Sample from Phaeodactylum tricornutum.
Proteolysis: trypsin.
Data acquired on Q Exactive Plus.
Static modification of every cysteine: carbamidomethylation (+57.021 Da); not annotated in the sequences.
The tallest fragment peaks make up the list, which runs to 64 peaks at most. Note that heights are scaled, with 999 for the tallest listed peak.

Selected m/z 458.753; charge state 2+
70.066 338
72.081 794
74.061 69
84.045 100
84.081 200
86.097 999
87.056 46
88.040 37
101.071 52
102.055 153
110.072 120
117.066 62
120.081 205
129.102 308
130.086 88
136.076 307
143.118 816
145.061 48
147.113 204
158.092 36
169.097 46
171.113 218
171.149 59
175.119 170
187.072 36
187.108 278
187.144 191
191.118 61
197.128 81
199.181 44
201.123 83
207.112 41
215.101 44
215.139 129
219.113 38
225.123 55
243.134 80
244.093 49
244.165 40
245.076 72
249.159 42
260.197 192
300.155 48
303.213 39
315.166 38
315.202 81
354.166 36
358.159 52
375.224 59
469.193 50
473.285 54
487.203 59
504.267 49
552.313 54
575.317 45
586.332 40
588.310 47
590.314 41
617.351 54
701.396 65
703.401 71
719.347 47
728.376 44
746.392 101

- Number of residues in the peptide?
  A total of 8 residues.

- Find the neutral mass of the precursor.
  Mass (neutral) 915.491 Da, computed as (m/z − 1.00728) × 2.

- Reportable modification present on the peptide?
  The answer is no.

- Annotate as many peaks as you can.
  y1 147.113; y2 260.197; y3 375.224; y4 504.267; y5 617.351; y6 746.392; b2 171.113; b3 300.155; y1-H2O 129.102; y1-NH3 130.086; y6-H2O 728.376; a2 143.118; internal-EL-CO 215.139; internal-EL-H2O 225.123; internal-EL 243.134; internal-ED 245.076; internal-LED 358.159; internal-ELED 487.203; immonium V 72.081; immonium E-H2O 84.045; immonium K-NH3 84.081; immonium L/I 86.097; immonium D 88.040; immonium E 102.055

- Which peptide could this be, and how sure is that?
  AVELEDIK - 99%